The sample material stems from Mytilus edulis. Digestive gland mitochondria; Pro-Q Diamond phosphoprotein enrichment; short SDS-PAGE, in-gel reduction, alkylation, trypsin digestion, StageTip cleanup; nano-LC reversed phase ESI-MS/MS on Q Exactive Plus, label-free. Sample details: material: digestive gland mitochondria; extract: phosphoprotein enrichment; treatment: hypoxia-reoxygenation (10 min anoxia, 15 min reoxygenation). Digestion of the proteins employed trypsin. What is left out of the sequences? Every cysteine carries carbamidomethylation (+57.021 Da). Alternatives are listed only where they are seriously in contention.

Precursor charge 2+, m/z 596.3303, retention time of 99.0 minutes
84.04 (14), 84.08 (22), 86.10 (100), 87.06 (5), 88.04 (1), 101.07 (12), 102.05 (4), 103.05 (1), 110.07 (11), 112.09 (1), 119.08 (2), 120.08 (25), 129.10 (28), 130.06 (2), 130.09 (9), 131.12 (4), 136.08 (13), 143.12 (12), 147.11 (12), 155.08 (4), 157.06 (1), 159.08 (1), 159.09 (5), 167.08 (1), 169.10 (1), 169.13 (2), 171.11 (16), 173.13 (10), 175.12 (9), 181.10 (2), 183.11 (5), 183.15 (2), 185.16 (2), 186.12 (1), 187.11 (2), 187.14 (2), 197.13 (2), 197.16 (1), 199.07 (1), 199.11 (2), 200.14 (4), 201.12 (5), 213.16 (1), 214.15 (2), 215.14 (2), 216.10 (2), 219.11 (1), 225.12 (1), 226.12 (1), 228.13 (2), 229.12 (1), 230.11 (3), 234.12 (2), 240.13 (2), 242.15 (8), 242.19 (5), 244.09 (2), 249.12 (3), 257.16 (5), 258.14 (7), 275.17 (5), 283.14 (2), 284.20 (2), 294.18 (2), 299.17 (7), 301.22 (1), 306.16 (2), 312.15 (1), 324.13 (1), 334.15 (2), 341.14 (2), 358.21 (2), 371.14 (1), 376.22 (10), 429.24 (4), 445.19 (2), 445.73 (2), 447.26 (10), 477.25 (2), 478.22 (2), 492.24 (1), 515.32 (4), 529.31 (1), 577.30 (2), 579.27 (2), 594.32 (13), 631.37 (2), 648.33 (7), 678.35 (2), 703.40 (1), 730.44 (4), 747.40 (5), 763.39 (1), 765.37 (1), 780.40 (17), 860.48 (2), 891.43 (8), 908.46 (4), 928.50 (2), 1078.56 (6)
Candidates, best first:
  IGLQWFATQK (0.99)
Precursor mass error: +1.1 ppm | Explained intensity: 67% | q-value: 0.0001 | Protein match: Choline dehydrogenase (MEDL_67507, A0A8S3VEU1) | Residues: 838-847 | Organism: Mytilus edulis | Order not fixed by the main ion series: none
Explained peaks: 84.04 is Imm-Q-NH3, 84.08 is Imm-K-NH3, 86.10 is Imm-L/I, 101.07 is Imm-Q, 120.08 is Imm-F, 129.10 is y1-H2O, 130.09 is y1-NH3, 143.12 is a2, 147.11 is y1, 159.09 is Imm-W, 171.11 is b2, 214.15 is internal LQ-CO, 219.11 is internal FA, 230.11 is internal TQ, 242.15 is internal LQ, 257.16 is y2-H2O, 258.14 is y2-NH3, 275.17 is y2, 284.20 is b3, 299.17 is internal GLQ, 306.16 is internal WF-CO, 334.15 is internal WF, 358.21 is y3-H2O, 376.22 is y3, 429.24 is y4-H2O, 445.73 is y7-H2O++, 447.26 is y4, 577.30 is y5-NH3, 594.32 is y5, 780.40 is y6, 891.43 is y7-NH3, 908.46 is y7, 1078.56 is y9